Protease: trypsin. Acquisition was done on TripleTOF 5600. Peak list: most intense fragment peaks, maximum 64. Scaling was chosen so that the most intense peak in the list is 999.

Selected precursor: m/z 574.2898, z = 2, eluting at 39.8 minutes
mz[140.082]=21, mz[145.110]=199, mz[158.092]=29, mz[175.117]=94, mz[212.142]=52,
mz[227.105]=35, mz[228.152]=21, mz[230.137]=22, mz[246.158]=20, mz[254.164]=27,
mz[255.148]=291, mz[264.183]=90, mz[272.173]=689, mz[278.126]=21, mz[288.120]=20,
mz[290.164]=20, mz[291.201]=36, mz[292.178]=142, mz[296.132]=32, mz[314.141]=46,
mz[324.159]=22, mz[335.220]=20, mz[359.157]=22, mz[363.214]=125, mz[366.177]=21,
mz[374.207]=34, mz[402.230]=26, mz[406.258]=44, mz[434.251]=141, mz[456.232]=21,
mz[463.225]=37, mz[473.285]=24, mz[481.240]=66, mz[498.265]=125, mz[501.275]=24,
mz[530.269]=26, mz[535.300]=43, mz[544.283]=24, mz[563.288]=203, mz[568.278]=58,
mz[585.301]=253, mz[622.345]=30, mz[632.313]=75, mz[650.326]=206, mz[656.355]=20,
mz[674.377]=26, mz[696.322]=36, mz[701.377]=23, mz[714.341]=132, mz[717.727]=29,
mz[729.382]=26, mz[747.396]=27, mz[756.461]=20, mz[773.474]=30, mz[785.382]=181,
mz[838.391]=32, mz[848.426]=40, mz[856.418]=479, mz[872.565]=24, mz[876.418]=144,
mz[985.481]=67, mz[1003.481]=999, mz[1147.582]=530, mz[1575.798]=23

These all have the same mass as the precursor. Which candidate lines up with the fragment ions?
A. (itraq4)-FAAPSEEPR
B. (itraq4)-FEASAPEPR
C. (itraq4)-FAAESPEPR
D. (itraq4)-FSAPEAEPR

The answer is C. Matched b and y ion counts: 9 for A, 7 for B, 13 for C and 5 for D.

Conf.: 99%
Marked peaks: 145.110 tag ion | 158.092 y1-NH3 | 175.117 y1 | 227.105 int. PE | 255.148 y2-NH3 | 264.183 a1 | 272.173 y2 | 288.120 int. AES | 292.178 b1 | 335.220 a2 | 359.157 int. AAES | 363.214 b2 | 406.258 a3 | 434.251 b3 | 481.240 y4-NH3 | 498.265 y4 | 535.300 a4 | 563.288 b4 | 568.278 y5-NH3 | 585.301 y5 | 632.313 b5-H2O | 650.326 b5 | 696.322 y6-H2O | 714.341 y6 | 729.382 b6-H2O | 785.382 y7 | 838.391 y8-H2O | 848.426 a7 | 856.418 y8 | 876.418 b7 | 1147.582 p